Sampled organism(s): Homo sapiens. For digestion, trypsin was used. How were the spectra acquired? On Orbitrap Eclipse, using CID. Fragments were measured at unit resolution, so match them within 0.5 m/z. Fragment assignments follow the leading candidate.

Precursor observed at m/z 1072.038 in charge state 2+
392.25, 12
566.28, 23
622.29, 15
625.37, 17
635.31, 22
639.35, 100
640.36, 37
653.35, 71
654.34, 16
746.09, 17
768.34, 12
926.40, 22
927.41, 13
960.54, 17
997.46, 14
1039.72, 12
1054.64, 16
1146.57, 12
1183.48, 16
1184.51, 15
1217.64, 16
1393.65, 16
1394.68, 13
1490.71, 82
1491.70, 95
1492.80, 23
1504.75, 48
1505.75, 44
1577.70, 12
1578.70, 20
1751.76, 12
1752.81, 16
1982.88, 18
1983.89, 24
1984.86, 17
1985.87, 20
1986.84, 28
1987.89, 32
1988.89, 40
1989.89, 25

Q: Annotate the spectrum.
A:
639.35 → y5
768.34 → y6
926.40 → y8
997.46 → y9
1183.48 → y11
1393.65 → y13
1490.71 → y14
746.09 → y14++
1577.70 → y15
1751.76 → y17
392.25 → b1
566.28 → b3
653.35 → b4
960.54 → b7
1146.57 → b9
1217.64 → b10
1504.75 → b13
622.29 → y5-NH3
635.31 → b4-H2O
625.37 → a4
640.36 → y5 M+1
654.34 → b4 M+1
927.41 → y8 M+1
1184.51 → y11 M+1
1394.68 → y13 M+1
1491.70 → y14 M+1
1505.75 → b13 M+1
1752.81 → y17 M+1

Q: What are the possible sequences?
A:
1. [TMTpro]-SSSSPPIDAASAEPYGFR [very high, 99%]

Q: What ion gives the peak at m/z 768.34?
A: Ion: y6. m/z: 768.34. Corresponds to the last 6 residues (EPYGFR), charge 1+.

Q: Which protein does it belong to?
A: Microtubule-associated protein 1B (MAP1B, P46821), residues 1816 to 1833.

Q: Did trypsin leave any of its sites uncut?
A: None.